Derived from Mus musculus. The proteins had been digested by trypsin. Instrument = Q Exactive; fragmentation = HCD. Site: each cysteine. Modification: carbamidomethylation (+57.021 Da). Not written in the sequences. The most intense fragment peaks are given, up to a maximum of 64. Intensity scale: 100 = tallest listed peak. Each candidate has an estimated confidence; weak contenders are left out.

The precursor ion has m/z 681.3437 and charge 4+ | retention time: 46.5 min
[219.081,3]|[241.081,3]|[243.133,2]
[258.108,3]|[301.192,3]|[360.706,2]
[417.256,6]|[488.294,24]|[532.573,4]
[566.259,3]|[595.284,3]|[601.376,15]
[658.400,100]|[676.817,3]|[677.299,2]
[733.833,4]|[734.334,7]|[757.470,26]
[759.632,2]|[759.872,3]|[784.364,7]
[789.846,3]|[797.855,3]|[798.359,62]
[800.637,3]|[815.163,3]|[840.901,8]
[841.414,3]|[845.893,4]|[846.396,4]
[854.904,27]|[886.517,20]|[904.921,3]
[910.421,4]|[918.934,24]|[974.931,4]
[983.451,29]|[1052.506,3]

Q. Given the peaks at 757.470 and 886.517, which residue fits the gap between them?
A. They sit 129.047 apart, and that matches glutamate (E) (residue mass 129.043).

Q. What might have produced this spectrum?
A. LEEGHSSAVAAHYNELQEVGLAK[GG]R (very high, 99%)

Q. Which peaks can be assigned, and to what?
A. y5 = 658.400, b15++ = 798.359, b18++ = 983.451, b16++ = 854.904, y6 = 757.470, y3 = 488.294, b17++ = 918.934, y7 = 886.517, y4 = 601.376, y2 = 417.256, b16-NH3++ = 846.396, b15+++ = 532.573, b18-NH3++ = 974.931, b14++ = 733.833, b9 = 910.421, b16-H2O++ = 845.893, b15-NH3++ = 789.846, y4++ = 301.192, internal QE = 258.108, b11 = 1052.506, b13++ = 676.817, b5 = 566.259, b12++ = 595.284, b2 = 243.133

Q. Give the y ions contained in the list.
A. y2, y3, y4, y5, y6 and y7.

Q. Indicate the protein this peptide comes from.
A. mRNA cap guanine-N(7) methyltransferase (Rnmt, Q9D0L8), residues 130 to 153.

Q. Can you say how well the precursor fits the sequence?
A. The calculated value is m/z 681.3440, and the resulting error is -0.5 ppm.